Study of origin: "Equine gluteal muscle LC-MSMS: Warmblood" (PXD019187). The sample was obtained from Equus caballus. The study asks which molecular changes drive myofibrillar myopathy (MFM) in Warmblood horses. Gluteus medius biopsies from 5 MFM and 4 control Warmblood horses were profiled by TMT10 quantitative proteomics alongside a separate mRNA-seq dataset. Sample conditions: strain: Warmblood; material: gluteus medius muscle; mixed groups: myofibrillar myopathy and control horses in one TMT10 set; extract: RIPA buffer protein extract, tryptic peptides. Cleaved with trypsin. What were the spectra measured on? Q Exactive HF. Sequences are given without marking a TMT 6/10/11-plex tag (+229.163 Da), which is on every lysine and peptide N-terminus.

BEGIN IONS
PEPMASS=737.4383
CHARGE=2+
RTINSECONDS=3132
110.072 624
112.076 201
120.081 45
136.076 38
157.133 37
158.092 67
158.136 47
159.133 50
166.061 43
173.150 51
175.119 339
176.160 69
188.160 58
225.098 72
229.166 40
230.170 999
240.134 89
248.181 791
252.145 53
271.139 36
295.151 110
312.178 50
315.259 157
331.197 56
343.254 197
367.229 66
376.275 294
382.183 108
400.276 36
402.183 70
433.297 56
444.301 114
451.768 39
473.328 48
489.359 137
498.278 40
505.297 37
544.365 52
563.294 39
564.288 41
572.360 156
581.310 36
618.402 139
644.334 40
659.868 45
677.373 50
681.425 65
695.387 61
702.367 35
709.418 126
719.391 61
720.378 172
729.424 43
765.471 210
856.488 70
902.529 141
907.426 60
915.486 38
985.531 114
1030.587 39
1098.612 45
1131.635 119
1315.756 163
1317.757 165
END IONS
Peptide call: ITQHFELK
Posterior probability: 99%
Molecular formula: C63[13C]8H114N14[15N]2O17 | Intensity explained: 50% | Cleavages seen: 7 of 7 | Precursor neutral mass: 1472.862 Da
What each peak is:
- imm H, 110.072
- imm F, 120.081
- intact tag, 230.170
- a1, 315.259
- b1, 343.254
- y1, 376.275
- b2, 444.301
- y5++, 451.768
- y2, 489.359
- a3, 544.365
- b3, 572.360
- y3, 618.402
- a4, 681.425
- b4, 709.418
- y4, 765.471
- b5, 856.488
- y5, 902.529
- b6, 985.531
- y6, 1030.587
- b7, 1098.612
- y7, 1131.635